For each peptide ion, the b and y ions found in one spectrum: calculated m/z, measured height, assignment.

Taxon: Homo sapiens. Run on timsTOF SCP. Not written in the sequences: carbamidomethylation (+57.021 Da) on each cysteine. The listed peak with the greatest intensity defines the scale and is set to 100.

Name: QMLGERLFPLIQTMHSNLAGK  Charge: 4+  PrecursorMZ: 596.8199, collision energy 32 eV
275.171: 46 y3
388.255: 40 y4
479.742: 79 y9 2+
502.298: 70 y5
589.330: 66 y6
593.326: 100 b10 2+
600.314: 30 y11 2+
705.382: 49 y13 2+
726.389: 69 y7
828.440: 62 b7
857.430: 60 y8
958.477: 40 y9
975.508: 30 b8

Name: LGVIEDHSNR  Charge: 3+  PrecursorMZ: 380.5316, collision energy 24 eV
289.162: 80 y2
314.644: 70 y5 2+
376.194: 69 y3
435.707: 100 y7 2+
485.241: 55 y8 2+
513.253: 62 y4
513.752: 68 y9 2+
628.280: 68 y5
757.322: 41 y6
870.406: 65 y7

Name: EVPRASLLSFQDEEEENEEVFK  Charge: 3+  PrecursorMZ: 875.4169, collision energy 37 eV
229.118: 56 b2
277.158: 59 b5 2+
294.181: 52 y2
393.250: 70 y3
512.235: 62 y8 2+
522.292: 51 y4
550.809: 56 b10 2+
614.838: 100 b11 2+
640.341: 39 b6
672.351: 56 b12 2+
736.873: 46 b13 2+
753.425: 46 b7
762.820: 13 y12 2+
765.378: 78 y6
801.394: 73 b14 2+
836.355: 61 y13 2+
865.915: 6 b15 2+
866.509: 38 b8
894.420: 38 y7
953.541: 42 b9
1023.463: 22 y8
1100.610: 39 b10
1116.501: 12 b19 2+
1152.505: 47 y9
1281.548: 19 y10

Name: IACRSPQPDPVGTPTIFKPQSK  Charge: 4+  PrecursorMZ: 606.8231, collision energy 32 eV
294.179: 12 y5 2+
362.203: 38 y3
407.205: 67 b7 2+
459.256: 89 y4
474.779: 70 y8 2+
501.260: 23 b4
513.245: 59 b9 2+
523.306: 54 y9 2+
587.351: 43 y5
588.292: 36 b5
611.306: 39 b11 2+
651.874: 100 y12 2+
700.401: 61 y13 2+
734.420: 47 y6
757.914: 43 y14 2+
806.441: 60 y15 2+
813.404: 48 b7
847.504: 12 y7
948.551: 28 y8
1025.483: 27 b9
1045.604: 18 y9
1146.652: 10 y10
1203.673: 37 y11

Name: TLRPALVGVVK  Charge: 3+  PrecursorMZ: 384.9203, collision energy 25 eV
246.181: 22 y2
371.240: 42 b3
402.271: 100 y4
469.811: 69 y9 2+
501.340: 31 y5
526.353: 45 y10 2+
539.330: 87 b5
614.424: 28 y6
652.414: 53 b6
685.461: 19 y7
782.513: 4 y8
808.504: 17 b8
907.572: 12 b9

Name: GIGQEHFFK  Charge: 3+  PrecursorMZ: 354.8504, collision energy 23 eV
294.181: 47 y2
441.250: 100 y3
446.719: 72 y7 2+
578.309: 28 y4
707.351: 34 y5

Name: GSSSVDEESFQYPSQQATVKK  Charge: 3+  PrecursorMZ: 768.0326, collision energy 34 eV
475.324: 60 y4
493.785: 67 y9 2+
575.317: 59 y10 2+
662.263: 100 b7
712.880: 16 y12 2+
802.478: 37 y7
820.918: 81 y14 2+
878.337: 26 b9
942.952: 74 y16 2+
986.563: 20 y9
992.487: 71 y17 2+
1079.519: 67 y19 2+

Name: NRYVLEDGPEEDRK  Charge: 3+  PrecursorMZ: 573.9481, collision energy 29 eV
271.151: 47 b2
303.214: 50 y2
387.193: 71 y6 2+
415.704: 100 y7 2+
418.241: 37 y3
434.215: 36 b3
473.217: 78 y8 2+
533.283: 50 b4
547.283: 62 y4
594.281: 43 y10 2+
646.367: 69 b5
676.326: 47 y5
709.315: 24 b12 2+
725.346: 38 y12 2+
773.379: 39 y6
775.410: 49 b6
787.366: 35 b13 2+
830.400: 30 y7
890.437: 43 b7
945.427: 38 y8
947.458: 50 b8
1074.470: 40 y9

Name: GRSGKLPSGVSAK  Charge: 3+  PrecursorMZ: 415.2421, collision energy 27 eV
300.185: 32 b6 2+
301.162: 16 b3
305.182: 25 y3
323.182: 36 y7 2+
358.183: 33 b4
379.724: 36 y8 2+
404.250: 17 y4
420.738: 37 b9 2+
461.272: 30 y5
470.272: 24 b10 2+
472.282: 31 y10 2+
486.278: 100 b5
513.788: 38 b11 2+
515.798: 32 y11 2+
548.304: 66 y6
549.307: 37 b12 2+
599.362: 44 b6
645.357: 69 y7
758.441: 21 y8

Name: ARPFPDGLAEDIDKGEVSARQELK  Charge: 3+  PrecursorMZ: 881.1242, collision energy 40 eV
371.188: 90 b7 2+
389.239: 56 y3
558.804: 18 y10 2+
622.852: 80 y11 2+
684.346: 50 b6
736.907: 77 y13 2+
854.452: 33 b8
856.418: 35 b16 2+
905.952: 78 b17 2+
925.489: 43 b9
1063.037: 100 b20 2+
1169.559: 22 b11
1282.643: 12 b12

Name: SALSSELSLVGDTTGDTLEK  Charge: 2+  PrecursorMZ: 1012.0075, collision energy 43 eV
359.193: 86 b4
389.239: 75 y3
490.287: 76 y4
575.267: 87 b6
662.336: 55 y6
688.351: 68 b7
763.383: 49 y7
775.383: 47 b8
864.431: 74 y8
888.467: 36 b9
979.458: 65 y9
987.536: 100 b10
1036.479: 84 y10
1135.548: 58 y11
1248.632: 33 y12
1335.664: 49 y13
1448.748: 43 y14
1577.791: 39 y15

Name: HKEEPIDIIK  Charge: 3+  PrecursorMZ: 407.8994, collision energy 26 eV
260.197: 94 y2
373.281: 42 y3
395.204: 44 b3
488.308: 41 y4
524.246: 100 b4
601.392: 48 y5
621.299: 78 b5
698.445: 37 y6
734.383: 48 b6
849.410: 24 b7